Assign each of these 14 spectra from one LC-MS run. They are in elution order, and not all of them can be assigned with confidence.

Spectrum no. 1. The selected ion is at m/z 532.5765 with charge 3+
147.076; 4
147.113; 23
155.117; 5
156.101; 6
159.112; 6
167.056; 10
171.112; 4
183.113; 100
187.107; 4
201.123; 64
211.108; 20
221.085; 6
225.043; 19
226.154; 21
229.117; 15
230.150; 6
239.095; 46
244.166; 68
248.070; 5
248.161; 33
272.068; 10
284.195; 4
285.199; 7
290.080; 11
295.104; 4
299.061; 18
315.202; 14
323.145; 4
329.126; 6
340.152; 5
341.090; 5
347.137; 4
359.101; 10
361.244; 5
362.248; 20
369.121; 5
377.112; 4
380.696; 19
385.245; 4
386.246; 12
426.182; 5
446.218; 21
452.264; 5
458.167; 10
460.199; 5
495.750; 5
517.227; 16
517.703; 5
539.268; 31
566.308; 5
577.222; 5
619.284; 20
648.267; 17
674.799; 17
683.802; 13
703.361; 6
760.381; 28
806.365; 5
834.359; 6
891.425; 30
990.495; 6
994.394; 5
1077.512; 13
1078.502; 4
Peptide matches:
#1 EVEC[+57.0215]SVMGHNHAPK picked at isotope +1 (confident)
PTMs: carbamidomethylation on C4; Backbone bonds with an ion: 12 of 13; Protein's organism: Bdellovibrio bacteriovorus; Measured neutral mass: 1594.708 Da (M+1 peak)
Fragment matches: y1 at 147.113 | int(SV-CO) at 159.112 | int(SV) at 187.107 | a2 at 201.123 | b2-H2O at 211.108 | y2-H2O at 226.154 | b2 at 229.117 | y2 at 244.166 | int(C[+57.0215]S) at 248.070 | int(EC[+57.0215]-H2O) at 272.068 | int(EC[+57.0215]) at 290.080 | y3 at 315.202 | int(NHA) at 323.145 | int(C[+57.0215]SV-H2O) at 329.126 | b3-H2O at 340.152 | int(C[+57.0215]SV) at 347.137 | int(EC[+57.0215]S-H2O) at 359.101 | int(EC[+57.0215]S) at 377.112 | y7 2+ at 380.696 | y8 2+ at 446.218 | y4 at 452.264 | y9 2+ at 495.750 | y10 2+ at 539.268 | y5 at 566.308 | y11 2+ at 619.284 | y12-H2O 2+ at 674.799 | y12 2+ at 683.802 | y6 at 703.361 | y7 at 760.381 | y8 at 891.425 | y9 at 990.495 | y10 at 1077.512

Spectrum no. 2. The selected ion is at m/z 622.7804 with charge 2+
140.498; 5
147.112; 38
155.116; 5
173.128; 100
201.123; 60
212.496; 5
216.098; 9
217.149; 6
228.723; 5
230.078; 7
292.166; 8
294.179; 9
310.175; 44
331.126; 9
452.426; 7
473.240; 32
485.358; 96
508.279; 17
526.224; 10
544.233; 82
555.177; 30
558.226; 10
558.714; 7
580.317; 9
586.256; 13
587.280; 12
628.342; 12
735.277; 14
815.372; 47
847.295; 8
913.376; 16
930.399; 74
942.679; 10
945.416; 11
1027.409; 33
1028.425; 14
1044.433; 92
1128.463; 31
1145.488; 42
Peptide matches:
#1 VTNDNNNYYK (confident)
PTMs: none; Backbone bonds with an ion: 9 of 9; Protein's organism: Bdellovibrio bacteriovorus; Measured neutral mass: 1243.546 Da
Fragment matches: y1 at 147.112 | a2 at 173.128 | b2 at 201.123 | int(TN) at 216.098 | int(ND) at 230.078 | y2-H2O at 292.166 | y2 at 310.175 | int(TND) at 331.126 | y3 at 473.240 | b5-H2O at 526.224 | b5 at 544.233 | y4 at 587.280 | y6 at 815.372 | y7-NH3 at 913.376 | y7 at 930.399 | y8-NH3 at 1027.409 | y8 at 1044.433 | y9-NH3 at 1128.463 | y9 at 1145.488

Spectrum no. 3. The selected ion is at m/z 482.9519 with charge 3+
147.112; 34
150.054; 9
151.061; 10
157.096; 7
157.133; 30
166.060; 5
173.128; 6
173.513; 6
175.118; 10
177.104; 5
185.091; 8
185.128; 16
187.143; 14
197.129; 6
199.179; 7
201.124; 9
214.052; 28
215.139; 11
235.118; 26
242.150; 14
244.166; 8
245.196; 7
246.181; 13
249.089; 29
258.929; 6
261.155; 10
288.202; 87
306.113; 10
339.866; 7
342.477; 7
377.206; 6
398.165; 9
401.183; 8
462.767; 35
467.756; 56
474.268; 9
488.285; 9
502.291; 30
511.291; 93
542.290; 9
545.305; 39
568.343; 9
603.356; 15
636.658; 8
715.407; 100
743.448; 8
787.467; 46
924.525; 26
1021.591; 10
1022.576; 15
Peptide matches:
#1 GAIALPHGLGK[+57.0215]EVK (unlikely)
Measured neutral mass: 1445.834 Da
Fragment matches: y1 at 147.112 | b3 at 242.150 | y2 at 246.181 | y8 2+ at 462.767 | y9-H2O 2+ at 502.291 | y9 2+ at 511.291 | y11 2+ at 603.356 | y7 at 787.467 | y8 at 924.525

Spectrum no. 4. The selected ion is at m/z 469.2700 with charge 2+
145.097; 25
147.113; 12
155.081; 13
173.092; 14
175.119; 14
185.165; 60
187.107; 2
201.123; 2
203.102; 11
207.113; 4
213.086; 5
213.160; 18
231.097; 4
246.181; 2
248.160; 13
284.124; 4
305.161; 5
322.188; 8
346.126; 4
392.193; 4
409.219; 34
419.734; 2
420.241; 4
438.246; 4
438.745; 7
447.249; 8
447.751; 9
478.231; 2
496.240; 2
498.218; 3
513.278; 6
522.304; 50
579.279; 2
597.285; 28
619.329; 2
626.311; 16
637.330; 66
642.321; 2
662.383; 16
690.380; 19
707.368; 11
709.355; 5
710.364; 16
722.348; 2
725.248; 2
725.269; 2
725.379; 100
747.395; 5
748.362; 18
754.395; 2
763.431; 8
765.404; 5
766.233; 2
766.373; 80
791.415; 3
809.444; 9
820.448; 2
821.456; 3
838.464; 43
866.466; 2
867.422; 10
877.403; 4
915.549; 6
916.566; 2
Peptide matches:
#1 VIVNLETK plus a sodium ion in place of a proton (+21.982 Da), site not determined (probable)
Measured neutral mass: 936.525 Da
Fragment matches: y1 at 147.113 | a2 at 185.165 | b2 at 213.160 | y2 at 248.160 | y7 2+ at 419.734 | y5 at 626.311 | a6 at 662.383 | b6 at 690.380 | y6-H2O at 707.368 | y6 at 725.379 | y7-H2O at 820.448 | y7 at 838.464

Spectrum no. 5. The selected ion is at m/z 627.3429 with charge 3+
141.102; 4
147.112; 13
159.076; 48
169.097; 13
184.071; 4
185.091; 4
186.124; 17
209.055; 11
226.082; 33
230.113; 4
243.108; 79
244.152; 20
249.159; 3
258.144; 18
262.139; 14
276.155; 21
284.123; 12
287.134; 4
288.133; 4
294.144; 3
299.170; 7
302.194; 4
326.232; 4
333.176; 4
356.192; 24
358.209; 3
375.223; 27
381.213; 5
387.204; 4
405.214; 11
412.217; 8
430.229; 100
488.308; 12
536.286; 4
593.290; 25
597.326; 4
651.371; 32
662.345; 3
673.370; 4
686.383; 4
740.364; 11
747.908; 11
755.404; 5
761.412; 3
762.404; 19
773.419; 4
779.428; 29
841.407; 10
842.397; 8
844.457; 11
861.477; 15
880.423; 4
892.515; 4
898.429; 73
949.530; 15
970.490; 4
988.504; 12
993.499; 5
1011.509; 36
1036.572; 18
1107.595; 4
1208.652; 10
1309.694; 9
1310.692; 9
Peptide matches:
#1 SAAGVK[+57.0215]TTASGLQYIVEK (probable)
PTMs: carbamidomethylation on K6; Backbone bonds with an ion: 16 of 17; Protein's organism: Bdellovibrio bacteriovorus; Measured neutral mass: 1879.007 Da
Fragment matches: y1 at 147.112 | b2 at 159.076 | b3 at 230.113 | y2-H2O at 258.144 | y2 at 276.155 | b4 at 287.134 | int(GLQ) at 299.170 | y3 at 375.223 | y6-H2O 2+ at 381.213 | b8 2+ at 387.204 | int(LQY) at 405.214 | y4 at 488.308 | y5 at 651.371 | y13 2+ at 747.908 | b8-H2O at 755.404 | y6-H2O at 761.412 | y6-NH3 at 762.404 | b8 at 773.419 | y6 at 779.428 | b9 at 844.457 | y16 2+ at 861.477 | y7 at 892.515 | y8 at 949.530 | b11-H2O at 970.490 | b11 at 988.504 | y9 at 1036.572 | y10 at 1107.595 | y11 at 1208.652 | y12 at 1309.694 | y12 isotope at 1310.692

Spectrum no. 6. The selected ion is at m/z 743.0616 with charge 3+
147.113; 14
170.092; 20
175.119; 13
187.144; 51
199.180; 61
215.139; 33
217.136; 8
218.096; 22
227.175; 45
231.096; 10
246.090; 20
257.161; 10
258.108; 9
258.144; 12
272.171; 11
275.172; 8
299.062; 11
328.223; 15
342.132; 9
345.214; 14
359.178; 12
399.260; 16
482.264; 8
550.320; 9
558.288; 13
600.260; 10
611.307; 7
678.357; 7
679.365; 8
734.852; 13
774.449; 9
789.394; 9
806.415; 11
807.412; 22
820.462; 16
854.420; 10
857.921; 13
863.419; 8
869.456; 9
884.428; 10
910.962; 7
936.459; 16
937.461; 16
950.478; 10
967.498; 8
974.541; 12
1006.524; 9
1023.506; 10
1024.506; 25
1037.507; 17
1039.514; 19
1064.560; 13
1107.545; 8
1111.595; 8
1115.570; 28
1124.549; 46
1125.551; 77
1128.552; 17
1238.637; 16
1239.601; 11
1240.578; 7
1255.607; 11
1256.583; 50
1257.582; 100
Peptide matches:
#1 TIIALHGNPGHPEDWSLLQK picked at isotope +1 (confident)
PTMs: none; Backbone bonds with an ion: 12 of 19; Protein's organism: Bdellovibrio bacteriovorus; Measured neutral mass: 2226.163 Da (M+1 peak)
Fragment matches: y1 at 147.113 | a2 at 187.144 | b2 at 215.139 | y2-H2O at 257.161 | y2-NH3 at 258.144 | y2 at 275.172 | b3 at 328.223 | int(PED) at 342.132 | b4 at 399.260 | y9 2+ at 558.288 | y6 at 774.449 | y14 2+ at 789.394 | b8 at 820.462 | b16-H2O 2+ at 854.420 | y15 2+ at 857.921 | b16 2+ at 863.419 | b17-H2O 2+ at 910.962 | b18-H2O 2+ at 967.498 | b10 at 974.541 | y18 2+ at 1006.524 | b11 at 1111.595 | y9 at 1115.570

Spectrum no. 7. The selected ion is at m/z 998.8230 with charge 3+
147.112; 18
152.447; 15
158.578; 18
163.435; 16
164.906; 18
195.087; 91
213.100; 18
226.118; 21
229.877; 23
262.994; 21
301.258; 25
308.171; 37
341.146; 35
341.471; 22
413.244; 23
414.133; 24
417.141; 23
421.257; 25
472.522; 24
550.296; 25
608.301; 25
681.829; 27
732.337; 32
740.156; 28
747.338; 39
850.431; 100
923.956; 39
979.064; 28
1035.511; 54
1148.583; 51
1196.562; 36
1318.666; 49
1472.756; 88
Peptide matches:
#1 HGIIEIGEN[+0.9840]NHFC[+57.0215]PGAVIGGAPQDLSYK (possible)
#2 HGIIEIGENN[+0.9840]HFC[+57.0215]PGAVIGGAPQDLSYK (unlikely)
#3 HGIIEIGENNHFC[+57.0215]PGAVIGGAPQDLSYK picked at isotope +1 (unlikely)
A deamidated peptide is hard to tell from a heavier isotope of the unmodified one.
Protein's organism: Bdellovibrio bacteriovorus; Measured neutral mass: 2993.447 Da
Fragment matches (top candidate): y1 at 147.112 | b2 at 195.087 | int(PQ) at 226.118 | b3 at 308.171 | int(PQD) at 341.146 | b4 at 421.257 | b5 at 550.296 | b11 2+ at 608.301 | b12 2+ at 681.829 | y7 at 850.431 | y10 at 1035.511 | y11 at 1148.583 | y15 at 1472.756

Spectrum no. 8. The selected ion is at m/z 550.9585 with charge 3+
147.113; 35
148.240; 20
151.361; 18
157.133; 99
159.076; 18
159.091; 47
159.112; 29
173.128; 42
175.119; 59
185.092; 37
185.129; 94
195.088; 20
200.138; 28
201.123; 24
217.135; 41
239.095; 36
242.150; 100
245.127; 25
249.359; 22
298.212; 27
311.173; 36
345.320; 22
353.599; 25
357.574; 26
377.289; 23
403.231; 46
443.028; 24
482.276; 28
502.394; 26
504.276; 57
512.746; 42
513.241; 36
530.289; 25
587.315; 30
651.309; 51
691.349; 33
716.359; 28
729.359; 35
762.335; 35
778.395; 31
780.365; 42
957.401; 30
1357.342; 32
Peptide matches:
#1 ALLQSLPFEM[+15.9949]TGAQK picked at isotope +1 (confident)
PTMs: oxidation on M10; Backbone bonds with an ion: 8 of 14; Protein's organism: Bdellovibrio bacteriovorus; Measured neutral mass: 1649.854 Da (M+1 peak)
Fragment matches: y1 at 147.113 | a2 at 157.133 | b2 at 185.129 | b3 at 298.212 | y4 at 403.231 | y5 at 504.276 | y9 2+ at 512.746 | y6-CH4SO at 587.315 | y6 at 651.309 | y7-CH4SO at 716.359 | y7-H2O at 762.335 | y7 at 780.365

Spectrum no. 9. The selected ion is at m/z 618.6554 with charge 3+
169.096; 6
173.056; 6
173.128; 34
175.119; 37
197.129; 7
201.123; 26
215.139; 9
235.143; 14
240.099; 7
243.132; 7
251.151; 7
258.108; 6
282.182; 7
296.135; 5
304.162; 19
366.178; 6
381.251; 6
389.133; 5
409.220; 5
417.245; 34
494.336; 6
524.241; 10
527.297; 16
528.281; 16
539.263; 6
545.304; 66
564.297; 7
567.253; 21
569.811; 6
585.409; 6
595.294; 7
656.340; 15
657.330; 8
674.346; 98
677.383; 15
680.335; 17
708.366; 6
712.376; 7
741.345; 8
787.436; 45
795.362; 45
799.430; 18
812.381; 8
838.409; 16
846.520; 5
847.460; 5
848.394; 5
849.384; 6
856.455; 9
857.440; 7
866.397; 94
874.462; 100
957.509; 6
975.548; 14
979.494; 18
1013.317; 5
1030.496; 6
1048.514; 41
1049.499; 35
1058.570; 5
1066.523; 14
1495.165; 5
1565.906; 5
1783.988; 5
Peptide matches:
#1 DGVSAHLDAISLEQLER picked at isotope +1 (confident)
PTMs: none; Backbone bonds with an ion: 13 of 16; Protein's organism: Bdellovibrio bacteriovorus; Measured neutral mass: 1852.944 Da (M+1 peak)
Fragment matches: b2 at 173.056 | int(IS-CO) at 173.128 | y1 at 175.119 | int(IS) at 201.123 | int(LE-CO) at 215.139 | int(EQ-H2O) at 240.099 | int(LE) at 243.132 | int(HL) at 251.151 | int(EQ) at 258.108 | int(SAH) at 296.135 | y2 at 304.162 | int(HLD) at 366.178 | int(SAHL) at 409.220 | y3 at 417.245 | y4-H2O at 527.297 | y4-NH3 at 528.281 | y4 at 545.304 | b6 at 567.253 | y5-H2O at 656.340 | y5 at 674.346 | b7 at 680.335 | y12 2+ at 712.376 | y6 at 787.436 | b8 at 795.362 | a9 at 838.409 | b9-H2O at 848.394 | y7-H2O at 856.455 | y7-NH3 at 857.440 | b9 at 866.397 | y7 at 874.462 | b10 at 979.494 | b11-H2O at 1048.514 | b11 at 1066.523

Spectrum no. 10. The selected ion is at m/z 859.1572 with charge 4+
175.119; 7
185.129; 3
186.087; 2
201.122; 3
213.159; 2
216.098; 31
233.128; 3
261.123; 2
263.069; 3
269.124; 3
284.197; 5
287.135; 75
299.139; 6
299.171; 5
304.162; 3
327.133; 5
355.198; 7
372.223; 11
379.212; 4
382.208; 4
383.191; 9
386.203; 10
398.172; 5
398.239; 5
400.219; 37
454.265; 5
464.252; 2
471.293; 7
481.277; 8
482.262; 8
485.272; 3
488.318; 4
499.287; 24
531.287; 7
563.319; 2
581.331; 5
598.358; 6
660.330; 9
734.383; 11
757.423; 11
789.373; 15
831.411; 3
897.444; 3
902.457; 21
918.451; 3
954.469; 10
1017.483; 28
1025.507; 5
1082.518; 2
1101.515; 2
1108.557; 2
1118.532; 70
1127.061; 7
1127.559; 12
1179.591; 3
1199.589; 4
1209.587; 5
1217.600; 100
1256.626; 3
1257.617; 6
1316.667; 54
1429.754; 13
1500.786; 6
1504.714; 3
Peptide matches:
#1 YYALDM[+15.9949]FPYPSASGLHVGHMASYTPGDIISR picked at isotope +1 (probable)
PTMs: oxidation on M6; Backbone bonds with an ion: 9 of 30; Protein's organism: Bdellovibrio bacteriovorus; Measured neutral mass: 3432.600 Da (M+1 peak)
Fragment matches: y1 at 175.119 | a2 at 299.139 | b2 at 327.133 | y7 2+ at 379.212 | b3 at 398.172 | y4-NH3 at 471.293 | y4 at 488.318 | y7 at 757.423 | y17-H2O 2+ at 918.451 | y10 at 1108.557 | y22-NH3 2+ at 1118.532 | y22 2+ at 1127.061 | y22 2+ isotope at 1127.559 | y11 at 1179.591 | y23-H2O 2+ at 1199.589 | y14 at 1504.714

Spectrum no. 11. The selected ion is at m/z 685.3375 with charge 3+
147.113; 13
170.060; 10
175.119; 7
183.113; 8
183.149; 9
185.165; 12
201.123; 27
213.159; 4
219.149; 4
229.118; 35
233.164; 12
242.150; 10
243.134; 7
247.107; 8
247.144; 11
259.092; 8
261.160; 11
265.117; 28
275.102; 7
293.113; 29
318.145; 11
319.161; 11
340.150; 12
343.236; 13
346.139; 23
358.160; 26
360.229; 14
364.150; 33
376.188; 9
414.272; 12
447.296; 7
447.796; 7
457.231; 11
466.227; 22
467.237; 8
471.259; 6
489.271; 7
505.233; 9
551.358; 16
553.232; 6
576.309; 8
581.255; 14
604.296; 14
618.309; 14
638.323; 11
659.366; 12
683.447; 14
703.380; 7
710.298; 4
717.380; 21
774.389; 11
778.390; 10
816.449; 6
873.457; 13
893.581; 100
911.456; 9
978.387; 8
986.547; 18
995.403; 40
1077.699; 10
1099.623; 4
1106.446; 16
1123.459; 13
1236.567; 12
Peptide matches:
#1 VEEVFIVLQGNNEDFGDK picked at isotope +2 (confident)
PTMs: none; Backbone bonds with an ion: 13 of 17; Protein's organism: Bdellovibrio bacteriovorus; Measured neutral mass: 2052.991 Da (M+2 peak)
Fragment matches: y1 at 147.113 | a2 at 201.123 | b2 at 229.118 | y3 at 319.161 | b3-H2O at 340.150 | b3 at 358.160 | int(VFI) at 360.229 | int(EVF) at 376.188 | b4 at 457.231 | y4 at 466.227 | int(EVFI) at 489.271 | y10-H2O 2+ at 553.232 | y5 at 581.255 | b5 at 604.296 | y6 at 710.298 | b6 at 717.380 | b7 at 816.449 | y9-NH3 at 978.387 | y9 at 995.403 | y10-NH3 at 1106.446 | y10 at 1123.459

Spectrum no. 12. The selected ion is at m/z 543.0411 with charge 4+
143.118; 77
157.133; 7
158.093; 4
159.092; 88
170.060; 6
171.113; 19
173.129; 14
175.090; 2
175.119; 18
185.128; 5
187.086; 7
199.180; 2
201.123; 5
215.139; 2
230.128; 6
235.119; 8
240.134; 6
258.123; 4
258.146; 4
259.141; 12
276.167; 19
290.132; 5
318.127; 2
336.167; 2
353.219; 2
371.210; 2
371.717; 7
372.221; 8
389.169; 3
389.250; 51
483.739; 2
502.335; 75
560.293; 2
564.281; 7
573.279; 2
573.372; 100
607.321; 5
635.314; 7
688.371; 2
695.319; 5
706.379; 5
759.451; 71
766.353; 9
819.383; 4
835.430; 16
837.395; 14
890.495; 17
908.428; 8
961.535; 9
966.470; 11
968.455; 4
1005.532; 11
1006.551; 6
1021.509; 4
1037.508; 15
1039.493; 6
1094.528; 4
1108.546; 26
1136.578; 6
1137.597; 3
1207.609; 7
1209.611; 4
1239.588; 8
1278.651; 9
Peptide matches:
#1 GLSIAPHTVEMAAMWAILTR picked at isotope +1 (possible)
#2 GISIAPHTVEMAAMWAILTR picked at isotope +1 (possible)
These differ only by I and L, which have the same mass.
Measured neutral mass: 2168.135 Da (M+1 peak)
Fragment matches (top candidate): a2 at 143.118 | int(IA-CO) at 157.133 | y1-NH3 at 158.093 | imm(W) at 159.092 | b2 at 171.113 | int(LS-CO) at 173.129 | y1 at 175.119 | int(IA) at 185.128 | int(LS) at 201.123 | int(LT) at 215.139 | int(WA-CO) at 230.128 | int(PH) at 235.119 | b3-H2O at 240.134 | int(WA) at 258.123 | b3 at 258.146 | y2-NH3 at 259.141 | y2 at 276.167 | int(MW-CO) at 290.132 | int(MW) at 318.127 | int(PHT) at 336.167 | b4-H2O at 353.219 | int(WAI) at 371.210 | y6-NH3 2+ at 371.717 | y3-NH3 at 372.221 | y3 at 389.250 | y4 at 502.335 | int(PHTVE) at 564.281 | y5 at 573.372 | int(PHTVEM) at 695.319 | y6 at 759.451 | y7 at 890.495 | y8 at 961.535 | b10 at 1005.532 | b11 at 1136.578 | b12 at 1207.609 | b13 at 1278.651

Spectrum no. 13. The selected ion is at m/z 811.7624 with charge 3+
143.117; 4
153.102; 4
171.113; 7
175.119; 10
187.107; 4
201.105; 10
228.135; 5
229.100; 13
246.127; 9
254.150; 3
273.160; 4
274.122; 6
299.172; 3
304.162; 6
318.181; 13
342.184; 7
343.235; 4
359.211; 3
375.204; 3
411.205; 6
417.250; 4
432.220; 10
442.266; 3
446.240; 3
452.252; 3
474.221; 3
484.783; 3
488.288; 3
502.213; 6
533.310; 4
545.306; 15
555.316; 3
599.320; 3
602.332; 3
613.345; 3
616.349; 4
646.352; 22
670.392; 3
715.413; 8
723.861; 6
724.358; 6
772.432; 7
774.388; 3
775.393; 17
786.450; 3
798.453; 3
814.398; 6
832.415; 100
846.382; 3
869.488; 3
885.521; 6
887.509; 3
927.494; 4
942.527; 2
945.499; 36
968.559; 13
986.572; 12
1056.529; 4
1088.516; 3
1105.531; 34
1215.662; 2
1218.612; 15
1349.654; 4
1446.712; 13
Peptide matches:
#1 VAFVQGLGLTPMLC[+57.0215]IGETLQER picked at isotope +1 (confident)
PTMs: carbamidomethylation on C14; Backbone bonds with an ion: 19 of 21; Protein's organism: Bdellovibrio bacteriovorus; Measured neutral mass: 2432.265 Da (M+1 peak)
Fragment matches: a2 at 143.117 | b2-H2O at 153.102 | b2 at 171.113 | y1 at 175.119 | int(PM-CO) at 201.105 | int(VQ) at 228.135 | int(PM) at 229.100 | int(LC[+57.0215]-CO) at 246.127 | int(LC[+57.0215]) at 274.122 | int(QGL) at 299.172 | y2 at 304.162 | b3 at 318.181 | int(PML) at 342.184 | int(FVQ) at 375.204 | b4 at 417.250 | y3 at 432.220 | int(AFVQ) at 446.240 | int(PMLC[+57.0215]) at 502.213 | b5 at 545.306 | b6 at 602.332 | y5 at 646.352 | b7 at 715.413 | y12 2+ at 723.861 | y12 2+ isotope at 724.358 | b8 at 772.432 | y13 2+ at 774.388 | y6 at 775.393 | y7-H2O at 814.398 | y7 at 832.415 | b9 at 885.521 | y8-H2O at 927.494 | y8 at 945.499 | b10-H2O at 968.559 | b10 at 986.572 | y9-NH3 at 1088.516 | y9 at 1105.531 | y10 at 1218.612 | y11 at 1349.654 | y12 at 1446.712

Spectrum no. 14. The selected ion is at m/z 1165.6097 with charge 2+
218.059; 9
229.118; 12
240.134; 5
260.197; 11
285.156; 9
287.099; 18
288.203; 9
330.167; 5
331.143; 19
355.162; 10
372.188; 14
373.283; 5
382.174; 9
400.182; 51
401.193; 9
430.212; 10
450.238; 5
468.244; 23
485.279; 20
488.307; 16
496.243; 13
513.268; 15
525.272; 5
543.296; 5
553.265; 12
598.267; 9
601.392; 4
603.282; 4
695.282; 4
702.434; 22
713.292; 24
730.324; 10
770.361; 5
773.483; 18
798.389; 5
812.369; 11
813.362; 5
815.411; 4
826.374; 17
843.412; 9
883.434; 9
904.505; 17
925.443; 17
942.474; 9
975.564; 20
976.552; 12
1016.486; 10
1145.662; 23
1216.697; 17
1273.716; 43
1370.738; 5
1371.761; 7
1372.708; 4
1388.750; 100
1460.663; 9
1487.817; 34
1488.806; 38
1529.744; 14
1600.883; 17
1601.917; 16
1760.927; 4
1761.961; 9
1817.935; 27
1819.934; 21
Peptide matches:
#1 LDGNIGC[+57.0215]LVN[+0.9840]GAGLAMATLDIIK (confident)
PTMs: carbamidomethylation on C7 and deamidation on N10; Backbone bonds with an ion: 18 of 22; Protein's organism: Bdellovibrio bacteriovorus; Measured neutral mass: 2329.205 Da
Fragment matches: int(GC[+57.0215]) at 218.059 | b2 at 229.118 | y2 at 260.197 | int(GNI) at 285.156 | int(DGN) at 287.099 | int(TLD) at 330.167 | int(IGC[+57.0215]) at 331.143 | a4 at 372.188 | y3 at 373.283 | b4-H2O at 382.174 | b4 at 400.182 | int(GC[+57.0215]LV) at 430.212 | y4 at 488.307 | b5-NH3 at 496.243 | b5 at 513.268 | b6-NH3 at 553.265 | y5 at 601.392 | y6 at 702.434 | b7-NH3 at 713.292 | b7 at 730.324 | y7 at 773.483 | a8 at 815.411 | b8-NH3 at 826.374 | b8 at 843.412 | y8 at 904.505 | b9-NH3 at 925.443 | b9 at 942.474 | y9 at 975.564 | y11 at 1145.662 | y12 at 1216.697 | y13 at 1273.716 | y14-H2O at 1370.738 | y14 at 1388.750 | y15 at 1487.817 | y16 at 1600.883 | y17 at 1760.927 | y18 at 1817.935

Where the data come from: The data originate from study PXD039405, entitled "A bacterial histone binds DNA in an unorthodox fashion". Digested with trypsin. These are HCD spectra.